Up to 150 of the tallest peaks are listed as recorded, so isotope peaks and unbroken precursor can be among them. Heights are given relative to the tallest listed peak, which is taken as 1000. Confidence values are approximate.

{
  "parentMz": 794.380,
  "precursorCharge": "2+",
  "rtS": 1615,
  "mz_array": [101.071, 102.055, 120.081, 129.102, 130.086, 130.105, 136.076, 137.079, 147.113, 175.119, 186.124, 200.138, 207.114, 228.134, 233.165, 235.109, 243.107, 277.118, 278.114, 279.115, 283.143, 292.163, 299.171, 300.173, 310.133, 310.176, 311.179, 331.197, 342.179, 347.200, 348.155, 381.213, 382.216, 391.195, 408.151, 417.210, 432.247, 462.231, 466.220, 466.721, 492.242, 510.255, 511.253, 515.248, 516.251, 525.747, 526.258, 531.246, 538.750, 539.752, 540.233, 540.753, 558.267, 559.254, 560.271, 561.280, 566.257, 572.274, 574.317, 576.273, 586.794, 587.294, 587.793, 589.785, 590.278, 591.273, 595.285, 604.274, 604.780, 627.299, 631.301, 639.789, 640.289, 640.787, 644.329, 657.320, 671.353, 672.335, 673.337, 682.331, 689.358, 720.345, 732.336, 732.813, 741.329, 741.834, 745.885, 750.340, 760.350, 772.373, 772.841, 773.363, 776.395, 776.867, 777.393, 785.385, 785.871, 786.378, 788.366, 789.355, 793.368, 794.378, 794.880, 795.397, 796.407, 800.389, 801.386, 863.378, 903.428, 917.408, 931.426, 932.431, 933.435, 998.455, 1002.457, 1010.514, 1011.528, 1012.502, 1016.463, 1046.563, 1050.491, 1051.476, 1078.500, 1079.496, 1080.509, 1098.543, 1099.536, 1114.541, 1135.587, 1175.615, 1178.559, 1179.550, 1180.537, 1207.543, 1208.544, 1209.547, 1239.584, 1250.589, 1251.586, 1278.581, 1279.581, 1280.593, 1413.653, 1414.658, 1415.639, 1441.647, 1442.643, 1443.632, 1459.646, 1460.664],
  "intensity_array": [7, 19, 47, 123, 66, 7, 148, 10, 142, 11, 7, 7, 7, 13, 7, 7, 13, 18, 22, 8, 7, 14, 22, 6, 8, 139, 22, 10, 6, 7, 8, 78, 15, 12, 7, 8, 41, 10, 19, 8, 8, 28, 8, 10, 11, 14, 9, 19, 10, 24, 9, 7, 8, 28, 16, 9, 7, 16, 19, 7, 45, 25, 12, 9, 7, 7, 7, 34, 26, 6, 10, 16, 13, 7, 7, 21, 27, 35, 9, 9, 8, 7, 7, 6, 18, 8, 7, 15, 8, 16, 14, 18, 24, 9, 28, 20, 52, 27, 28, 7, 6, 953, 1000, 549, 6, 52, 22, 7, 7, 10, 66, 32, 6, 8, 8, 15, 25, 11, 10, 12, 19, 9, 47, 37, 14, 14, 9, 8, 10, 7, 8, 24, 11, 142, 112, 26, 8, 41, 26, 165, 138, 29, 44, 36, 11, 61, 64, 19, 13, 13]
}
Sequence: GGSVDRVEMFEAYK (very high, 99%)
PTMs: none; Theoretical neutral mass: 1586.7399 Da; Share of listed intensity explained: 75%; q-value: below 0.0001; Protein match: DNA polymerase I (polA, F0RC33); Position in protein: 65-78; Species: Cellulophaga lytica; Precursor neutral mass: 1586.745 Da; Order not shown by the fragments: G1-D5
Ions assigned:
| m/z | ion |
|---|---|
| 102.055 | immonium E |
| 120.081 | immonium F |
| 129.102 | y1-18 |
| 130.086 | y1-17 |
| 130.105 | y1-18 M+1 |
| 136.076 | immonium Y |
| 137.079 | immonium Y M+1 |
| 147.113 | y1 |
| 207.114 | int AY-28 |
| 235.109 | int AY |
| 277.118 | int FE |
| 279.115 | int MF |
| 283.143 | b4-18 |
| 292.163 | y2-18 |
| 310.176 | y2 |
| 311.179 | y2 M+1 |
| 348.155 | int FEA |
| 381.213 | y3 |
| 382.216 | y3 M+1 |
| 466.220 | b9^2 |
| 466.721 | b9^2 M+1 |
| 492.242 | y4-18 |
| 510.255 | y4 |
| 511.253 | y4 M+1 |
| 531.246 | b10-17^2 |
| 539.752 | b10^2 |
| 572.274 | b6 |
| 586.794 | y9^2 |
| 587.294 | y9^2 M+1 |
| 587.793 | y9^2 M+2 |
| 604.274 | b11^2 |
| 604.780 | b11^2 M+1 |
| 639.789 | b12^2 |
| 640.289 | b12^2 M+1 |
| 640.787 | b12^2 M+2 |
| 657.320 | y5 |
| 671.353 | b7 |
| 785.871 | parent-17^2 |
| 786.378 | parent-17^2 M+1 |
| 788.366 | y6 |
| 794.378 | parent^2 |
| 794.880 | parent^2 M+1 |
| 800.389 | b8 |
| 801.386 | b8 M+1 |
| 917.408 | y7 |
| 931.426 | b9 |
| 932.431 | b9 M+1 |
| 933.435 | b9 M+2 |
| 998.455 | y8-18 |
| 1016.463 | y8 |
| 1078.500 | b10 |
| 1079.496 | b10 M+1 |
| 1179.550 | a11 |
| 1207.543 | b11 |
| 1208.544 | b11 M+1 |
| 1209.547 | b11 M+2 |
| 1250.589 | a12 |
| 1251.586 | a12 M+1 |
| 1278.581 | b12 |
| 1279.581 | b12 M+1 |
| 1280.593 | b12 M+2 |
| 1413.653 | a13 |
| 1414.658 | a13 M+1 |
| 1441.647 | b13 |
| 1442.643 | b13 M+1 |

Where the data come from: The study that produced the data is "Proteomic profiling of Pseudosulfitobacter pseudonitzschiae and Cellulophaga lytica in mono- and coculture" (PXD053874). The study's record names Cellulophaga lytica and Pseudosulfitobacter pseudonitzschiae. Sample details: material: cells from agar colonies; medium: RMAR agar (1.2% agar). Digestion protease: trypsin. For these measurements the instrument was Orbitrap Exploris 480 and fragmentation was done by HCD.